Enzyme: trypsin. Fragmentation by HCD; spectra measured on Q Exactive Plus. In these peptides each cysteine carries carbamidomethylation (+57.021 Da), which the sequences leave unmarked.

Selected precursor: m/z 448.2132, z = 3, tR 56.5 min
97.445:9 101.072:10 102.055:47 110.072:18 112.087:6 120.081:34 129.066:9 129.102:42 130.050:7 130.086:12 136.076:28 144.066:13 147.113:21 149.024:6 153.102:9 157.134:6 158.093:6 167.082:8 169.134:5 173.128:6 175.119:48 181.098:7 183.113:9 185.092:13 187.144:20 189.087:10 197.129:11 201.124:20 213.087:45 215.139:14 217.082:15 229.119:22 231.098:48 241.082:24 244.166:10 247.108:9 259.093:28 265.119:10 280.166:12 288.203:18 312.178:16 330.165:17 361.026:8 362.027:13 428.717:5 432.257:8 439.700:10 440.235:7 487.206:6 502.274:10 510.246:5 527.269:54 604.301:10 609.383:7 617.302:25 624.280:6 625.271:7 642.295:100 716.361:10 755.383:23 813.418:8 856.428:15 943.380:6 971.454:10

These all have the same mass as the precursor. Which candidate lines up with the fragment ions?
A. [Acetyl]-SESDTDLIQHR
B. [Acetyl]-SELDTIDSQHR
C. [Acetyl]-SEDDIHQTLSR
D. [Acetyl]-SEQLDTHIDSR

Choice B ([Acetyl]-SELDTIDSQHR). b and y ions matched in the spectrum: 5 for A, 12 for B, 3 for C and 3 for D.

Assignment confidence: very likely
Fragment annotation: {"y_5": 642.295, "y_4": 527.269, "a_2": 231.098, "y_1": 175.119, "a_1": 102.055, "b_2": 259.093, "b_2-H2O": 241.082, "y_6": 755.383, "int LD": 229.119, "int TI-CO": 187.144, "int LD-CO": 201.124, "immonium H": 110.072, "int LDT": 330.165, "y_2": 312.178, "y_7": 856.428, "int DT": 217.082, "int TI": 215.139, "int TI-H2O": 197.129, "immonium Q": 101.072, "y_8": 971.454, "int DT-CO": 189.087, "y_3": 440.235, "y_5-NH3": 625.271, "b_1": 130.050, "immonium R-NH3": 112.087, "y_1-NH3": 158.093, "b_4": 487.206, "y_5-H2O": 624.280, "y_7 2+": 428.717, "y_4-NH3": 510.246}